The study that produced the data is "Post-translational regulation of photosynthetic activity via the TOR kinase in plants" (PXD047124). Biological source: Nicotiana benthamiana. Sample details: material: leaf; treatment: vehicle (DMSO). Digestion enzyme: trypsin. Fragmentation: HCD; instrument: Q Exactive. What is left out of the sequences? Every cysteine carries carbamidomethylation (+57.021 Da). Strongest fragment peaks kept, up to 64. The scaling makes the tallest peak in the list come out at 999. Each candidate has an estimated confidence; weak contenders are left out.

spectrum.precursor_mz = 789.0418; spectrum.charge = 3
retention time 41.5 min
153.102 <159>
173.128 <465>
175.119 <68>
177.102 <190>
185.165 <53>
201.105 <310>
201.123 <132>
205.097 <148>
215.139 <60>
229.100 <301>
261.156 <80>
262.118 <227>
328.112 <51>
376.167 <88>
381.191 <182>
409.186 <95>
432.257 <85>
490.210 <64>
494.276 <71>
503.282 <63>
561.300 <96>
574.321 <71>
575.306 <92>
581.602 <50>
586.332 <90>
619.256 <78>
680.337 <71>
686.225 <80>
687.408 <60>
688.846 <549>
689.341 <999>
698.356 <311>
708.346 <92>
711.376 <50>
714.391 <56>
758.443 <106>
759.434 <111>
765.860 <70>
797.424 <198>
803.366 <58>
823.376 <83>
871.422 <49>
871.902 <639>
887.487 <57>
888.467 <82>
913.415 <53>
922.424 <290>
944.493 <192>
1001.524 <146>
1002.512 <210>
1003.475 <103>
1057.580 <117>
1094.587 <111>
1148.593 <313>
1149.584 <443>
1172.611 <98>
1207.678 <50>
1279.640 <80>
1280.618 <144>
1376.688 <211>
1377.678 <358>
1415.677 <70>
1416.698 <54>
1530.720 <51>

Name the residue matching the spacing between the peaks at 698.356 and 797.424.
The gap comes to 99.068. The residue that fits is valine (V), residue mass 99.068.

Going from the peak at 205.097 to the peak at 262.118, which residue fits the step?
For a gap of 57.021, the match is glycine (G), with residue mass 57.021.

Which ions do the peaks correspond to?
m/z 175.119: y1 +R
m/z 432.257: y4 +SGI
m/z 561.300: y5 +Q(deam)
m/z 698.356: y6 +H
m/z 797.424: y7 +V
m/z 944.493: y8 +F
m/z 1057.580: y9 +L
m/z 1172.611: y10 +D
m/z 1415.677: y13 +GGE
m/z 708.346: y13²⁺
m/z 1530.720: y14 +D
m/z 765.860: y14²⁺
m/z 823.376: y15²⁺ +D
m/z 871.902: y16²⁺ +P
m/z 922.424: y17²⁺ +T
m/z 205.097: b2 +GF
m/z 262.118: b3 +G
m/z 409.186: b4 +F
m/z 913.415: y17-H2O²⁺
m/z 177.102: a2
m/z 381.191: a4
m/z 328.112: internal PDD

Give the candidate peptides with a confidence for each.
- GFGFITPDDGGEDLFVHQ(deam)SGIR (firm)

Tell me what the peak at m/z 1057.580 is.
For m/z 1057.580, the assignment is y9: the last 9 residues (LFVHQSGIR), charge 1+.